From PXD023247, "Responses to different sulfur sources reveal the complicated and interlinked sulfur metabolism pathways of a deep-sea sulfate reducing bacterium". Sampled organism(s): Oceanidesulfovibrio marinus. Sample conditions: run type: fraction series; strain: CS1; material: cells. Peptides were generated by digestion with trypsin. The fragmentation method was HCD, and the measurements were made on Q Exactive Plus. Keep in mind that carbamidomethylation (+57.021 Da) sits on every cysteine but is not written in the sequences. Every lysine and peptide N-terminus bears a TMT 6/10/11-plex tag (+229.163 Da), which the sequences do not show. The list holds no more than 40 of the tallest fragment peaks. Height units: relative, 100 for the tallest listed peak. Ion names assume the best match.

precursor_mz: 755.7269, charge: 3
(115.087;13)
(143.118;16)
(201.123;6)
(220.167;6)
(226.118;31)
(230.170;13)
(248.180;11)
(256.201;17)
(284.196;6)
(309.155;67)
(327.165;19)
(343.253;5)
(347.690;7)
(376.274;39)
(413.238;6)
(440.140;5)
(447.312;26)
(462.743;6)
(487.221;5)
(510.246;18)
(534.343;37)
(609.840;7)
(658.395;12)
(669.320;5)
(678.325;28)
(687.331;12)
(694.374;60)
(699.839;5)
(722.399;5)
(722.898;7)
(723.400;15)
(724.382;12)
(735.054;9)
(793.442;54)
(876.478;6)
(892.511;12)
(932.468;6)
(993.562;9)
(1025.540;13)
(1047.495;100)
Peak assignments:
y1 376.274
y2 447.312
y3 534.343
y4 694.374
y4^2 347.690
y5 793.442
y6 892.511
y7 993.562
y9^2 609.840
b1 343.253
b4 658.395
b7 932.468
b8 1047.495
int(SL) 201.123
int(PQ) 226.118
int(PQT-H2O) 309.155
int(PQT) 327.165
intact tag 230.170
Top hit: LSLDCGGDPQTVVCSAK
Assignment confidence: 99%
Other contenders: -
Chemical formula: C89[13C]8H163N23[15N]2O32S2 | Calculated monoisotopic mass: 2264.1546 Da | Precursor mass error: +1.9 ppm | Backbone bonds with an ion: 11 of 16 | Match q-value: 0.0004 | Protein match: PAS domain-containing protein (DQK91_01835, A0A6P1ZLK2) | Residues: 203-219 | Observed mass: 2264.159 Da